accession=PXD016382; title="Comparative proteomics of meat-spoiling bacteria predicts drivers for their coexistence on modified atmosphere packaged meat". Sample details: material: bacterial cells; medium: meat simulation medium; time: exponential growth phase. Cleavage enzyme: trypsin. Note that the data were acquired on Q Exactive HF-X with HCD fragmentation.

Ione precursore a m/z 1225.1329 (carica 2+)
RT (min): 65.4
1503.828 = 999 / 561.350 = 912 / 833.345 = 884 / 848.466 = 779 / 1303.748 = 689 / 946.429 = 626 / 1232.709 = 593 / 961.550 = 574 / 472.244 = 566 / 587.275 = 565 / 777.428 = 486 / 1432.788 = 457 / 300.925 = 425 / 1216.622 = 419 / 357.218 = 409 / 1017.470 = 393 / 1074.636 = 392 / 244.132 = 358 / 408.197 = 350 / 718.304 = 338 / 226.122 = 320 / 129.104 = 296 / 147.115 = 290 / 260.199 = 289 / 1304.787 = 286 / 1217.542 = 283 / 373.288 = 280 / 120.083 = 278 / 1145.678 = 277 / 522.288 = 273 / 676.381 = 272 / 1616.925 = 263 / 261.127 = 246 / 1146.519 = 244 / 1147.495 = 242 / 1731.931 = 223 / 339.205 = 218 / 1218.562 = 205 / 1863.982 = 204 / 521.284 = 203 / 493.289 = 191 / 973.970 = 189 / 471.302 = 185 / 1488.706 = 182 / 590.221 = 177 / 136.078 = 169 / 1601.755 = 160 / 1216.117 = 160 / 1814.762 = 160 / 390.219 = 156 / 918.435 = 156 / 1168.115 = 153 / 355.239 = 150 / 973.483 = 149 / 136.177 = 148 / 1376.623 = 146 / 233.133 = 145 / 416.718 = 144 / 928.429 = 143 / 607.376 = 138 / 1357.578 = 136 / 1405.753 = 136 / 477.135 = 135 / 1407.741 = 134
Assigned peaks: 147.115 (y(1) +K) | 260.199 (y(2) +I) | 373.288 (y(3) +L) | 561.350 (y(5) +GM) | 676.381 (y(6) +D) | 777.428 (y(7) +T) | 848.466 (y(8) +A) | 961.550 (y(9) +L) | 1074.636 (y(10) +L) | 1145.678 (y(11) +A) | 1232.709 (y(12) +S) | 1303.748 (y(13) +A) | 1432.788 (y(14) +E) | 1503.828 (y(15) +A) | 1616.925 (y(16) +I) | 1731.931 (y(17) +D) | 244.132 (b(2) +DK) | 357.218 (b(3) +I) | 472.244 (b(4) +D) | 587.275 (b(5) +D) | 833.345 (b(7) +MD) | 946.429 (b(8) +I) | 1017.470 (b(9) +A) | 1146.519 (b(10) +E) | 1217.542 (b(11) +A) | 1488.706 (b(14) +SAL) | 129.104 (y(1)-H2O) | 226.122 (b(2)-H2O) | 339.205 (b(3)-H2O) | 928.429 (b(8)-H2O) | 918.435 (a(8)) | 1216.117 (prec-H2O^2) | 1216.622 (prec-NH3^2) | 477.135 (int(DDMD))
Best candidate: DKIDDMDIAEASALLATDGMLIK (0.99)
PTMs: none; Chemical formula: C104H177N25O38S2; Monoisotopic mass: 2448.2128 Da; Species: Carnobacterium maltaromaticum; Order not shown by the fragments: D1-K2, G19-M20